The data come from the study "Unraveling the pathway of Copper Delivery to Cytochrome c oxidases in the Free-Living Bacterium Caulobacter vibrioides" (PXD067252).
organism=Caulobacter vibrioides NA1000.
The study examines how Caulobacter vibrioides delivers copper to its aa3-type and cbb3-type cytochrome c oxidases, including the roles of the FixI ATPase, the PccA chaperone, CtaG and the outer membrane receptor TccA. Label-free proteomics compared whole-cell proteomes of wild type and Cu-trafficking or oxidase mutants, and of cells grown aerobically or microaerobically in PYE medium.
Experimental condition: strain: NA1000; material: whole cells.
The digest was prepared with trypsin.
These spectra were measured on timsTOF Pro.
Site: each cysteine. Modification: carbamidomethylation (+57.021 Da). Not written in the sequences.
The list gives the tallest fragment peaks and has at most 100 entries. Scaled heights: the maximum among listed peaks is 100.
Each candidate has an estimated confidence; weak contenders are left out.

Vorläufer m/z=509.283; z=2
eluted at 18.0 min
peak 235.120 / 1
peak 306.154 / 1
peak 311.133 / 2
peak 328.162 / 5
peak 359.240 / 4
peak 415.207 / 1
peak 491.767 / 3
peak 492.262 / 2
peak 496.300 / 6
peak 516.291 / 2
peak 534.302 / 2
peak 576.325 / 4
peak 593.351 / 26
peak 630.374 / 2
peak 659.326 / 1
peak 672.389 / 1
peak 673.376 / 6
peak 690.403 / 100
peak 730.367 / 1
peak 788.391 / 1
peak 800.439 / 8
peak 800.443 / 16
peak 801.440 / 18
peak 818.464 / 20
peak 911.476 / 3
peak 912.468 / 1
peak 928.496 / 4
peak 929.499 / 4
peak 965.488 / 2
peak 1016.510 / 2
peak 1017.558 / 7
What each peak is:
* 359.24 = y(3)
* 496.30 = y(4)
* 593.35 = y(5)
* 690.40 = y(6)
* 818.46 = y(7)
* 328.16 = b(3)
* 659.33 = b(6)
* 730.37 = b(7)
* 576.33 = y(5)-NH3
* 673.38 = y(6)-NH3
* 801.44 = y(7)-NH3
* 929.50 = y(8)-NH3
* 311.13 = b(3)-NH3
* 1017.56 = parent
* 235.12 = internal-PH
* 306.15 = internal-PHA
* 516.29 = internal-PPHAL
First choice: AQQPPHALR (0.99)
Elemental formula: C44H72N16O12 | Calculated monoisotopic mass: 1016.5516 Da | Explained intensity: 81% | Bonds covered: 6 of 8 | Protein match: 3-hydroxybutyryl-CoA dehydratase (CCNA_02658, A0A0H3CCN9) | Peptide ends: one end was not made by the enzyme | Order not shown by the fragments: A1-Q2, L8-R9